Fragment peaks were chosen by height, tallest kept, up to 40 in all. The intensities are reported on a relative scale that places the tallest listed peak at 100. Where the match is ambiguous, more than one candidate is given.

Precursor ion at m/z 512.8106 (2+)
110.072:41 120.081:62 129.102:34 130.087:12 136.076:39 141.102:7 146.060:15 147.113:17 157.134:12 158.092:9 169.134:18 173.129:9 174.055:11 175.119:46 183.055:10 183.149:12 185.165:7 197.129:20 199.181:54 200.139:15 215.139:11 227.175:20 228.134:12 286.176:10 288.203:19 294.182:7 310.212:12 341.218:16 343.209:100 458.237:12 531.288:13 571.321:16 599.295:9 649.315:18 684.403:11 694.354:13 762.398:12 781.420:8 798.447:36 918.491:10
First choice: LLNLLDPAR - almost certain
Modified residues: none
Molecular formula: C46H81N13O13
Calculated monoisotopic mass: 1023.6077 Da
Error: -1.0 ppm
Intensity explained: 43%
Backbone bonds with an ion: 6 of 8
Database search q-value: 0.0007
Precursor neutral mass: 1023.607 Da
Interpreted peaks: 158.092 y1-NH3, 175.119 y1, 199.181 a2, 200.139 int(LN-CO), 227.175 b2, 228.134 int(LN), 341.218 b3, 343.209 y3, 458.237 y4, 571.321 y5, 684.403 y6, 781.420 y7-NH3, 798.447 y7

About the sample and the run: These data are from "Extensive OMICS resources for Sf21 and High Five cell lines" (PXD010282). The study covers Spodoptera frugiperda and Trichoplusia ni. Experimental condition: strain: Sf21; material: cells; extract: tryptic peptides, high pH reversed-phase prefractionated; method: MaxQuant Andromeda peak list, HCD FTMS. The sample was digested using trypsin. Peaks come from MaxQuant's processed lists, in which most multiply charged fragments are given as 1+.